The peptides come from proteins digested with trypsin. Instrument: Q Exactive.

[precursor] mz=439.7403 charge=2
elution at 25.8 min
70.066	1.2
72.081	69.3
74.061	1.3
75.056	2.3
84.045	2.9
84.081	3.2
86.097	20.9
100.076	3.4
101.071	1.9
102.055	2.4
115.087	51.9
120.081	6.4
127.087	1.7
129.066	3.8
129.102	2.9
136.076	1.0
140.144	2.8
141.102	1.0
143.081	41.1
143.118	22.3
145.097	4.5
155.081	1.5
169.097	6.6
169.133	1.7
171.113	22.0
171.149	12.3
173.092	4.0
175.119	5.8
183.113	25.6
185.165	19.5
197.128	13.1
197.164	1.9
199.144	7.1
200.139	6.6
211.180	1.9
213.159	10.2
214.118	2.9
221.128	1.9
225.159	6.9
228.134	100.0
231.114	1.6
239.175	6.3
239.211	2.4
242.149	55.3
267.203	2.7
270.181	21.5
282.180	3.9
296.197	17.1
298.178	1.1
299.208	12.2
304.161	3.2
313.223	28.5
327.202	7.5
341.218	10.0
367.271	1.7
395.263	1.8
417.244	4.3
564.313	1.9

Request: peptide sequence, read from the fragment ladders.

The precursor ion at m/z 439.7403 carries charge 2+, so its neutral mass is 877.466 Da.

Take water plus a proton (19.018) as the start and read the y series from the C-terminus:
y1 175.119: +156.101 = R
y2 304.161: +129.042 = E
y3 417.244: +113.083 = L/I
y4 564.313: +147.069 = F
The gap from the last y ion to the whole peptide (MH+) is 314.16, which corresponds to a gap that could be K + W

The b ions, taken from the N-terminus, build up from a proton (1.007):
b2 143.081: +142.074 = perhaps A + A
b3 214.118: +71.037 = A

Given the precursor mass, the b ion at 214.118 and the y ion at 564.313 break bonds that are 101.05 apart: T

Putting the steps together: [142.074]ATFLER. This is not a full sequence. I and L are not distinguished.

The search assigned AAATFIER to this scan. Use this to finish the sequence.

142.074 = AA (calculated 142.074)
Calculated mass 877.466 Da; observed 877.466 Da.

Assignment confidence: almost certain
Peaks accounted for:
- a2, 115.087
- b2, 143.081
- imm. L/I, 86.097
- imm. F, 120.081
- y1, 175.119
- y3, 417.244
- y2, 304.161
- imm. E-H2O, 84.045
- b3, 214.118
- imm. E, 102.055
- y4, 564.313
- imm. T, 74.061